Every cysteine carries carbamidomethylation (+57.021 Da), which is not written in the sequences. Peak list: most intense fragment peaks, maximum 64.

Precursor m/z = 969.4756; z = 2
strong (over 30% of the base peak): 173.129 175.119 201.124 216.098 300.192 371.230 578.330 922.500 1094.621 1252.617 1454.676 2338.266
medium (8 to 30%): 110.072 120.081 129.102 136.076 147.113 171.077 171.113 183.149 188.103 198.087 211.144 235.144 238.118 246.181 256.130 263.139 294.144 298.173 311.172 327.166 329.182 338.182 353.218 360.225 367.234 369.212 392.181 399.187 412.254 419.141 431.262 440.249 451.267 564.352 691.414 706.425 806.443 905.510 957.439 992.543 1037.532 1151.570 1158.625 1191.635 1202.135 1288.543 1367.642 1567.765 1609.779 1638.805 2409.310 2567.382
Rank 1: QSISTDDAQSVDIFANVK
P(correct): 99%
Monoisotopic mass: 1936.9378 Da; Precursor mass error: -0.6 ppm; Matched intensity: 24%; Backbone bonds with an ion: 12 of 17; Measured neutral mass: 1936.937 Da
Fragment annotation: 120.081 is imm. F, 129.102 is y1-H2O, 147.113 is y1, 188.103 is a2, 198.087 is b2-H2O, 216.098 is b2, 246.181 is y2, 311.172 is b3-H2O, 329.182 is b3, 360.225 is y3, 399.187 is b4-NH3, 419.141 is int(STDD), 431.262 is y4, 578.330 is y5, 691.414 is y6, 806.443 is y7, 905.510 is y8, 992.543 is y9, 1191.635 is y11, 1609.779 is y15

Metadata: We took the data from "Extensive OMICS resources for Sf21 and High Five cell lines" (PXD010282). The study's record names Spodoptera frugiperda and Trichoplusia ni. The protease here was trypsin. The peak lists were processed by MaxQuant, which moves fragments of known charge to their 1+ m/z.